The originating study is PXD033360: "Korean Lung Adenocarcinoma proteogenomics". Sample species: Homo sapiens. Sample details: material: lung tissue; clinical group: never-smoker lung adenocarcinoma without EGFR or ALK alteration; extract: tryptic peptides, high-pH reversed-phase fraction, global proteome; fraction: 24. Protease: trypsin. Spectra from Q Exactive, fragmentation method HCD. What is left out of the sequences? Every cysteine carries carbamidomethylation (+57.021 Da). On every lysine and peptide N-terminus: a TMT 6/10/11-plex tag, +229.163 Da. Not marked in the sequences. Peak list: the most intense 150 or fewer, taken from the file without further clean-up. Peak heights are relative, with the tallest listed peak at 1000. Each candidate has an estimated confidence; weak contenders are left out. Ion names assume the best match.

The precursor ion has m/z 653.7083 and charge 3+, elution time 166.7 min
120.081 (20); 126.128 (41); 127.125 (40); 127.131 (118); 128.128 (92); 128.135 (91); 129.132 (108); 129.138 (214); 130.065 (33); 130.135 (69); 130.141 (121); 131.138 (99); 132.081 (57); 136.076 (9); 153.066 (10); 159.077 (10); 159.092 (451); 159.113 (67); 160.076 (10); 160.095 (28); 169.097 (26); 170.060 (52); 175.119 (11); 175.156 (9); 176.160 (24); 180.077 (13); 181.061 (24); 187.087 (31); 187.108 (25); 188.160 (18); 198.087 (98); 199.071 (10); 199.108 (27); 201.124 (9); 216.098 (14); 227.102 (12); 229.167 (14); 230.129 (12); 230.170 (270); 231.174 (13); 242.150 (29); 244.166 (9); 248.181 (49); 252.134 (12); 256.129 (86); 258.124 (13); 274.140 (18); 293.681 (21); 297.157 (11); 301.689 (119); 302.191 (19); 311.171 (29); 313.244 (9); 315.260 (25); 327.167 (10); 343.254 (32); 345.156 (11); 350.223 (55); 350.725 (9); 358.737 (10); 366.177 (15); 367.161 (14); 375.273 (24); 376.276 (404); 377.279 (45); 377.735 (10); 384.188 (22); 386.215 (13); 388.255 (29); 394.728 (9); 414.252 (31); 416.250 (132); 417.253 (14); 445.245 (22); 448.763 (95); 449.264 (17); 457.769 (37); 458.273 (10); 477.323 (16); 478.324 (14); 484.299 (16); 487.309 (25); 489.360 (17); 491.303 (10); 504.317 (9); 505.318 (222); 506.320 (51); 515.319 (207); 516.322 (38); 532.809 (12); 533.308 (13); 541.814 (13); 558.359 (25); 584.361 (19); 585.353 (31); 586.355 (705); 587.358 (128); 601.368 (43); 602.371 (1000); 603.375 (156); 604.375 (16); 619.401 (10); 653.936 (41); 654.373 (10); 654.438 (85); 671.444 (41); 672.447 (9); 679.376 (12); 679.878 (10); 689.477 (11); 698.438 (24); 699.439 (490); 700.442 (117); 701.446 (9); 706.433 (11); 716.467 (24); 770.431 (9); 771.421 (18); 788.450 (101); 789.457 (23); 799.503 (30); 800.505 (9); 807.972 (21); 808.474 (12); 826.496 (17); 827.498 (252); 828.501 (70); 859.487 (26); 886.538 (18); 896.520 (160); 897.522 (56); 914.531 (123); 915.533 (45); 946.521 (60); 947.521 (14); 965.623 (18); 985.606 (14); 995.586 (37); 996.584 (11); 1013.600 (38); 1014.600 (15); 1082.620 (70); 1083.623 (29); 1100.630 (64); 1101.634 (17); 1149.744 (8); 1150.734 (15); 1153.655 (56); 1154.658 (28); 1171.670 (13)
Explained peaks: 376.276 -> y_1; 505.318 -> y_2; 602.371 -> y_3; 301.689 -> y_3^2; 788.450 -> y_4; 394.728 -> y_4^2; 859.487 -> y_5; 946.521 -> y_6; 416.250 -> b_1; 515.319 -> b_2; 586.355 -> b_3; 699.439 -> b_4; 827.498 -> b_5; 914.531 -> b_6; 1013.600 -> b_7; 1100.630 -> b_8; 1171.670 -> b_9; 487.309 -> y_2-H2O; 584.361 -> y_3-H2O; 771.421 -> y_4-NH3; 386.215 -> y_4-NH3^2; 896.520 -> b_6-H2O; 995.586 -> b_7-H2O; 1082.620 -> b_8-H2O; 1153.655 -> b_9-H2O; 388.255 -> a_1; 558.359 -> a_3; 671.444 -> a_4; 799.503 -> a_5; 886.538 -> a_6; 985.606 -> a_7; 159.077 -> internal SA; 159.113 -> internal SV-CO; 169.097 -> internal SV-H2O; 187.108 -> internal SV; 198.087 -> internal QS-H2O; 199.108 -> internal PE-CO; 216.098 -> internal QS; 227.102 -> internal PE; 230.129 -> internal AW-CO; 242.150 -> internal IQ; 256.129 -> internal SVS-H2O; 258.124 -> internal AW; 274.140 -> internal SVS; 345.156 -> internal SAW; 159.092 -> immonium W; 230.170 -> intact tag; 126.128 -> reporter ion; 127.125 -> reporter ion; 127.131 -> reporter ion; 128.128 -> reporter ion; 128.135 -> reporter ion; 129.132 -> reporter ion; 129.138 -> reporter ion; 130.135 -> reporter ion; 130.141 -> reporter ion; 131.138 -> reporter ion; 160.095 -> immonium W isotope; 231.174 -> intact tag isotope; 302.191 -> y_3^2 isotope; 377.279 -> y_1 isotope; 417.253 -> b_1 isotope; 516.322 -> b_2 isotope; 587.358 -> b_3 isotope; 603.375 -> y_3 isotope; 604.375 -> y_3 2nd isotope; 672.447 -> a_4 isotope; 700.442 -> b_4 isotope; 701.446 -> b_4 2nd isotope; 789.457 -> y_4 isotope; 800.505 -> a_5 isotope; 828.501 -> b_5 isotope; 897.522 -> b_6-H2O isotope; 915.533 -> b_6 isotope; 947.521 -> y_6 isotope; 996.584 -> b_7-H2O isotope; 1014.600 -> b_7 isotope; 1083.623 -> b_8-H2O isotope; 1101.634 -> b_8 isotope; 1154.658 -> b_9-H2O isotope
Top candidate: WVAIQSVSAWPEK
Estimated probability: 99%
Molecular formula: C87[13C]8H145N19[15N]2O23; Intensity explained: 83%; Protein's organism: Homo sapiens; Observed mass: 1958.103 Da; Residues the ladder does not order: none
Probable co-eluting peptide: IYISLLK, charge 2, m/z 654.44; its peaks: 489.360 -> y_2; 506.320 -> b_2; 619.401 -> b_3; 689.477 -> y_4; 706.433 -> b_4; 965.623 -> y_6